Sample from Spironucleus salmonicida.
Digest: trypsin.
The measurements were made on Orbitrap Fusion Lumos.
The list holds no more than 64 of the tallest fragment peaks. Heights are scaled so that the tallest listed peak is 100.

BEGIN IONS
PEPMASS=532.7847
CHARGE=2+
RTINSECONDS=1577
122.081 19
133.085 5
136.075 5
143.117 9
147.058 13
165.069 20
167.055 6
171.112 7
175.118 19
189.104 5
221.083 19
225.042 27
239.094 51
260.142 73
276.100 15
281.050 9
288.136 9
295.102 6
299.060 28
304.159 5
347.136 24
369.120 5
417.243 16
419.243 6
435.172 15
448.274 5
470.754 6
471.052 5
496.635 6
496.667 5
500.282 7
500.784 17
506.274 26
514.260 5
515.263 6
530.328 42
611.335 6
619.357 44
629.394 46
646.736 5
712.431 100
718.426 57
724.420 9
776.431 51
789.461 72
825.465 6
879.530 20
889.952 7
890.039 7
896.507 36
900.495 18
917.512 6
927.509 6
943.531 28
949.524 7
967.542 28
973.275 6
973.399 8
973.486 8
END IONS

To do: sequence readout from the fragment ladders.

With a charge of 2+, the precursor at m/z 532.7847 amounts to 1063.555 Da as a neutral molecule.

y series, C-terminal residue first, counted from water plus a proton (19.018):
y1 175.118: +156.100 = R
y3 419.243: +244.125 = a mass that would fit F + P, or L/I + M
y4 506.274: +87.031 = S
y5 619.357: +113.083 = L/I
y6 718.426: +99.069 = V
y7 789.461: +71.035 = A
y8 917.512: +128.051 = Q
Last y ion to MH+: 147.05 = M(+15.99)

b series (read from the N-terminus; start 1.007, a proton):
b2 276.100: +275.093 = a mass that would fit M(+15.99) + Q
b3 347.136: +71.036 = A

So far the sequence reads M(+15.99)QAVLS<gap 244.125>R, with masses in place of the unread parts. Mass does not tell L from I, so L stands for either.

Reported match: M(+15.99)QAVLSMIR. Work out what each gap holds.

244.125 Da is MI, whose residues add up to 244.125.
The whole peptide comes to 1063.552 Da, against 1063.555 measured.

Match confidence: almost certain, 99%
Ion assignments: 175.118 = y_1, 276.100 = b_2, 347.136 = b_3, 419.243 = y_3, 500.784 = precursor-CH4SO(2+), 506.274 = y_4, 619.357 = y_5, 718.426 = y_6, 789.461 = y_7, 900.495 = y_8-NH3, 917.512 = y_8